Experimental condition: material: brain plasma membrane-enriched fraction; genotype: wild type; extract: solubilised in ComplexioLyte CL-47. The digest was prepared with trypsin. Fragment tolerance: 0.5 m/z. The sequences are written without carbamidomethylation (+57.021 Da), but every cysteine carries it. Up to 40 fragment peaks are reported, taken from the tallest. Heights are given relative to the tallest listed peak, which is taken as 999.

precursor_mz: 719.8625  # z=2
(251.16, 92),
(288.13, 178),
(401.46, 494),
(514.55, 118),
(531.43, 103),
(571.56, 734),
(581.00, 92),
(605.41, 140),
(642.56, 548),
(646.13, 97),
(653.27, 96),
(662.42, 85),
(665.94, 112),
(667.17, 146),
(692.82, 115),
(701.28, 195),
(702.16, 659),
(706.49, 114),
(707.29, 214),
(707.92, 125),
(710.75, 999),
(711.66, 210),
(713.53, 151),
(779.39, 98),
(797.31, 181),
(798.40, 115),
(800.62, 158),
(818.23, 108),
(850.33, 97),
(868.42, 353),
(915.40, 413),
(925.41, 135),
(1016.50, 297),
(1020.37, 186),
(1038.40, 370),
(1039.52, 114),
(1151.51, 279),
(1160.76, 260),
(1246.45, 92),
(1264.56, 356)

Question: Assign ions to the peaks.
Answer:
a2: 251.16
y2: 288.13
y3: 401.46
y4: 514.55
y5: 571.56
y12^2: 581.00
y6: 642.56
y13^2: 662.42
precursor-18^2: 710.75
y7: 713.53
b8-18: 779.39
b8: 797.31
b8+i: 798.40
y8: 800.62
b9-18: 850.33
b9: 868.42
y9: 915.40
b10: 925.41
y10: 1016.50
b11-18: 1020.37
b11: 1038.40
b11+i: 1039.52
b12: 1151.51
y12: 1160.76
b13: 1264.56

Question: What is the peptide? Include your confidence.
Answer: DYGSTDSAAGLLIR, probability 0.99

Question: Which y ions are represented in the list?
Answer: y2, y3, y4, y5, y6, y7, y8, y9, y10, y12 and y13.